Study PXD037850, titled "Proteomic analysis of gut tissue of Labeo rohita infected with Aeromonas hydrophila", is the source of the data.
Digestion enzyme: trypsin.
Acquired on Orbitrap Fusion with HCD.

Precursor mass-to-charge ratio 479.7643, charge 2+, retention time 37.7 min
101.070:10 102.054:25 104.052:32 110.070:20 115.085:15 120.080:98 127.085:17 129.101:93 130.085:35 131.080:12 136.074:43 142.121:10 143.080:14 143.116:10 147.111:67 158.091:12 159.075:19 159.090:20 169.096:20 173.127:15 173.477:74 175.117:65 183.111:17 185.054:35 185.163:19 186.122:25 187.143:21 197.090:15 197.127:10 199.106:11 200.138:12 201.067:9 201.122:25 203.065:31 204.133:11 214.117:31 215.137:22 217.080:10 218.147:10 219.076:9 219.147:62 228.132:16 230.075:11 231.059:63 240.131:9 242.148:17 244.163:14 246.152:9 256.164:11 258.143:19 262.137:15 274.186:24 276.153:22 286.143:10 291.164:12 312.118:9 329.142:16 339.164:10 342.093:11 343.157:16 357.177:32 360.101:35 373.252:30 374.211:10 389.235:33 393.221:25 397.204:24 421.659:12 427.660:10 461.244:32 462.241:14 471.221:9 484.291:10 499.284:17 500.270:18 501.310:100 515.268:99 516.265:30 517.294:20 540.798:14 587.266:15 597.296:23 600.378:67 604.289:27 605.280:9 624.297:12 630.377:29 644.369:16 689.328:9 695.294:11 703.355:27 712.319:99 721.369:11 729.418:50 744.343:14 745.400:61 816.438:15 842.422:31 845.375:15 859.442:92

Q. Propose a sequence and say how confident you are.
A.
#1 VNDLQLEK	99%

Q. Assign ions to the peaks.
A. 147.111 y1, 276.153 y2, 389.235 y3, 517.294 y4, 630.377 y5, 745.400 y6, 859.442 y7, 214.117 b2, 329.142 b3, 129.101 y1-H2O, 130.085 y1-NH3, 258.143 y2-H2O, 499.284 y4-H2O, 500.270 y4-NH3, 842.422 y7-NH3, 197.090 b2-NH3, 312.118 b3-NH3, 186.122 a2, 343.157 int. NDL, 101.070 imm. Q, 102.054 imm. E
Probably co-isolated: DDEVQVVR, 2+, precursor 480.24. Ions: 175.117 y1, 231.059 b2, 274.186 y2, 360.101 b3, 373.252 y3, 501.310 y4, 600.378 y5, 729.418 y6